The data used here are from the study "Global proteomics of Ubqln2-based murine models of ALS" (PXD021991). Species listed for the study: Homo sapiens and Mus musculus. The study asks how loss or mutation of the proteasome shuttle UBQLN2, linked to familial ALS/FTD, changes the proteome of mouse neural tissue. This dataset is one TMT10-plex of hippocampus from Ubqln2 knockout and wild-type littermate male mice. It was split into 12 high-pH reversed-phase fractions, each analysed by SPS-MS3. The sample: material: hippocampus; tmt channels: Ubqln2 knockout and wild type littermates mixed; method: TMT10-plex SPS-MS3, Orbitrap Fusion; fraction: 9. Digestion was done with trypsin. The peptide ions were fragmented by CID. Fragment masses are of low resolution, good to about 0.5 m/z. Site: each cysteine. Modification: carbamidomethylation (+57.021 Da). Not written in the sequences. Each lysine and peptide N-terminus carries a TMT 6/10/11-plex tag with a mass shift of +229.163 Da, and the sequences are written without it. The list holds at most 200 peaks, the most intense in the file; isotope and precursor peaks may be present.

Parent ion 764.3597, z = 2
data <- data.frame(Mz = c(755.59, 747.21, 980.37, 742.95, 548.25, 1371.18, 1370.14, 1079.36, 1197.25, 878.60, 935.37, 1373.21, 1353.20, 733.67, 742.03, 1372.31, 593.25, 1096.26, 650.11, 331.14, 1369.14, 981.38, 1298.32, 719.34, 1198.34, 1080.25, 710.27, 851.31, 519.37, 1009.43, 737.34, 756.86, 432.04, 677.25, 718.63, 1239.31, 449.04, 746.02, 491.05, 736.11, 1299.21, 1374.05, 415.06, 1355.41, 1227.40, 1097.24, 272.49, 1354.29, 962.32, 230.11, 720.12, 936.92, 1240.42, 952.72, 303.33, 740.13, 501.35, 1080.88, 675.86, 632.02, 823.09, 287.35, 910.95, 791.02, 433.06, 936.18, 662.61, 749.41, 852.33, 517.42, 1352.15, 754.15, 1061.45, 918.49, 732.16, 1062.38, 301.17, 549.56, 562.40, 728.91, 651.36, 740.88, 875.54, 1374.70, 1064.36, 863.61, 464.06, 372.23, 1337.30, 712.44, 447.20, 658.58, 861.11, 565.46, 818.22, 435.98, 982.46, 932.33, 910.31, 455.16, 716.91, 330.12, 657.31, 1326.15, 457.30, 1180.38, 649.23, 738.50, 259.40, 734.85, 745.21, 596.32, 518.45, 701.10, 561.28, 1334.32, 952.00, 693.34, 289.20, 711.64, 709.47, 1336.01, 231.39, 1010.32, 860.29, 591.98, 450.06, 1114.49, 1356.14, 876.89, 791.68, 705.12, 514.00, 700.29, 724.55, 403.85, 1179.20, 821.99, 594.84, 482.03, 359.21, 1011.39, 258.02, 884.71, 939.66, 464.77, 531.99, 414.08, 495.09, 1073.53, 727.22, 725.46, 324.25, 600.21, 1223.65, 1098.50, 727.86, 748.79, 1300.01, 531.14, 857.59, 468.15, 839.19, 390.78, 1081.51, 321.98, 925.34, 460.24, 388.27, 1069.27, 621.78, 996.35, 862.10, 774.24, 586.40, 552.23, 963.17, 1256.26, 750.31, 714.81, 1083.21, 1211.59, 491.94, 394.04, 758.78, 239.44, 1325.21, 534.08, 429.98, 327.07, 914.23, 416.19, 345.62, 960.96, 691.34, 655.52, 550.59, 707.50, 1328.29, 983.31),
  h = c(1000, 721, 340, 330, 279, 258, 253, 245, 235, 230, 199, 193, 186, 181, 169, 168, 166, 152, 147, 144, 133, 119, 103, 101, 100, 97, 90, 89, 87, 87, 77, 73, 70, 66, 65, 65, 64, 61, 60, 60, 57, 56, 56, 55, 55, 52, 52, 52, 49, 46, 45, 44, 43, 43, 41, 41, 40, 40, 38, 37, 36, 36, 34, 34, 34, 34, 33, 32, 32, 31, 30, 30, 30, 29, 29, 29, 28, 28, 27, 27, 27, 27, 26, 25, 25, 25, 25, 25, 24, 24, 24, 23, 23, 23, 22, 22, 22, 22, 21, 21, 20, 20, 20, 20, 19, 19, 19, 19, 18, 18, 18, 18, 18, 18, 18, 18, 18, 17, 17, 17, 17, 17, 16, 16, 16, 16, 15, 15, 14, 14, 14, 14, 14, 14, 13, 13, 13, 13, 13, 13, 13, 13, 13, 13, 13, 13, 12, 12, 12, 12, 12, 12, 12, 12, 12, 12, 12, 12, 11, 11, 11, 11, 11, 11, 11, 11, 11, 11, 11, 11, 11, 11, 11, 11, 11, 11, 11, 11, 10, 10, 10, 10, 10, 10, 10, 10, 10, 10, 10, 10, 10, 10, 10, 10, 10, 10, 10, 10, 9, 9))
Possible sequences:
#1 TTSMSNEVCNR: 0.99
Modifications: only the fixed ones | Monoisotopic mass: 1526.7020 Da | Share of listed intensity explained: 38% | Cleavages seen: 10 of 10 | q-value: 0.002 | Source protein: GDNF family receptor alpha-1 (Gfra1, P97785) | Organism: Mus musculus | Precursor neutral mass: 1526.705 Da
Labelled peaks: 449.04 is y3 +CNR, 548.25 is y4 +V, 677.25 is y5 +E, 1009.43 is y8 +MSN, 1096.26 is y9 +S, 1197.25 is y10 +T, 331.14 is b1 +T, 519.37 is b3 +TS, 650.11 is b4 +M, 737.34 is b5 +S, 851.31 is b6 +N, 980.37 is b7 +E, 1079.36 is b8 +V, 1239.31 is b9 +C, 1353.20 is b10 +N, 719.34 is b5-H2O, 962.32 is b7-H2O, 1061.45 is b8-H2O, 755.59 is p-H2O++, 450.06 is y3 isotope, 738.50 is b5 isotope, 852.33 is b6 isotope, 963.17 is b7-H2O isotope, 981.38 is b7 isotope, 1010.32 is y8 isotope, 1080.25 is b8 isotope, 1097.24 is y9 isotope, 1198.34 is y10 isotope, 1240.42 is b9 isotope, 1354.29 is b10 isotope